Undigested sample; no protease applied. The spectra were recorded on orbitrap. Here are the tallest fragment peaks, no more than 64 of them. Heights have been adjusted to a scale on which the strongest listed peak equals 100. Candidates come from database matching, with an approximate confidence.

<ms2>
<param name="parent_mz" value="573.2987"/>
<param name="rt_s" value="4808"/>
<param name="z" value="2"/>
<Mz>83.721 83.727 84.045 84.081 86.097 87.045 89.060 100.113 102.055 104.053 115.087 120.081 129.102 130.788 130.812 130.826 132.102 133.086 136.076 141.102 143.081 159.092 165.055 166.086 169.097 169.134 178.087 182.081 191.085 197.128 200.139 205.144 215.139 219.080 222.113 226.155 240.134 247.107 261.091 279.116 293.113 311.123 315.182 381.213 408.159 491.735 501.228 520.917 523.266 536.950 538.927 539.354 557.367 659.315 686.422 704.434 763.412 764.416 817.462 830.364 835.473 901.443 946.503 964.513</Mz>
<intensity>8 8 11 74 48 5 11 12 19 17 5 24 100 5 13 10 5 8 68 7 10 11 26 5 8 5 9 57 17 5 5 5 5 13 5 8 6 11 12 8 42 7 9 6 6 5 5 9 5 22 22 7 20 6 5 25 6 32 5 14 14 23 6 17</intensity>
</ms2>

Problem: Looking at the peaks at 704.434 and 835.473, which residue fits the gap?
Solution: Difference 131.039, in line with methionine (M) (residue mass 131.040).

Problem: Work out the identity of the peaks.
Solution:
182.081	y1 +Y
311.123	y2 +E
557.367	b5
704.434	b6 +F
835.473	b7 +M
964.513	b8 +E
293.113	y2-H2O
539.354	b5-H2O
686.422	b6-H2O
817.462	b7-H2O
946.503	b8-H2O
408.159	FME internal
84.045	Imm-E-H2O
84.081	Imm-K-NH3
86.097	Imm-L/I
102.055	Imm-E
104.053	Imm-M
120.081	Imm-F
136.076	Imm-Y

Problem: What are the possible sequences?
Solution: KTLTIFMEY
Estimated probability: 99%

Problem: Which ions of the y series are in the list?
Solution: y1 and y2.

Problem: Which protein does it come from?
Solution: Mitogen-activated protein kinase kinase kinase 3 (MAP3K3, Q99759), residues 437 to 445.

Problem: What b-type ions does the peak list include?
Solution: b5, b6, b7 and b8.